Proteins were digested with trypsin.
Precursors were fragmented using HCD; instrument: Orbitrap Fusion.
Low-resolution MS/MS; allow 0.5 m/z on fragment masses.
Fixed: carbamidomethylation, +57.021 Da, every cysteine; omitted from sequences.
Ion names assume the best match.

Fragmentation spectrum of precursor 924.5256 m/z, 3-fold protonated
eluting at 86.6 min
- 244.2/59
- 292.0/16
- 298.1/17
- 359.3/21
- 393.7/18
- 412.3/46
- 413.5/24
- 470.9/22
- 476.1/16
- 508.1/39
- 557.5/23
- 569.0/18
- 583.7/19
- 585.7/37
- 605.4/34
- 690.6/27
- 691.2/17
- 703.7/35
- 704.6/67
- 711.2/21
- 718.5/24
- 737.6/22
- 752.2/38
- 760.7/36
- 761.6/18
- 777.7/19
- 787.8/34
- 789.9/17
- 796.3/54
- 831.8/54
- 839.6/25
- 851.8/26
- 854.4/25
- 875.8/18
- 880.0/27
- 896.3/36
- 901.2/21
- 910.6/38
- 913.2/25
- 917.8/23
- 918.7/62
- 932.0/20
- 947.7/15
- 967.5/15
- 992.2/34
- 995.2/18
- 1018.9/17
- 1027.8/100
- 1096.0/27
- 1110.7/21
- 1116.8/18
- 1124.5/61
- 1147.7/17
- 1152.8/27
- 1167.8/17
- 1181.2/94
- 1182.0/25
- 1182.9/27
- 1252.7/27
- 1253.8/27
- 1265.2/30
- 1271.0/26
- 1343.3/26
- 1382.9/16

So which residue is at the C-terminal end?
Lysine (K).

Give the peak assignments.
244.2	y2
412.3	y4
910.6	y9
1110.7	y11
1252.7	y13
752.2	y15++
992.2	y21++
1027.8	y22++
1152.8	y24++
605.4	b6
718.5	b7
508.1	b11++
703.7	b15++
760.7	b16++
796.3	b17++
831.8	b18++
896.3	b19++
967.5	b21++
1096.0	b23++
1124.5	b24++
1265.2	b27++
298.1	b3 or y3-NH3
918.7	prec-H2O+++

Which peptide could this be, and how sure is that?
LALIGHLAGAPLAAHLAAEAAQEGLPAPK, probability 99%

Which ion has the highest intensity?
Ion y22++ is the peak at m/z 1027.8: the last 22 residues (AGAPLAAHLAAEAAQEGLPAPK), charge 2+.

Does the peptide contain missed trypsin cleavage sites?
No, none.

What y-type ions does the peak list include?
y2, y4, y9, y11, y13, y15, y21, y22 and y24.

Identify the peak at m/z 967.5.
The peak at m/z 967.5 is the ion b21++, which here means the first 21 residues (LALIGHLAGAPLAAHLAAEAA), charge 2+.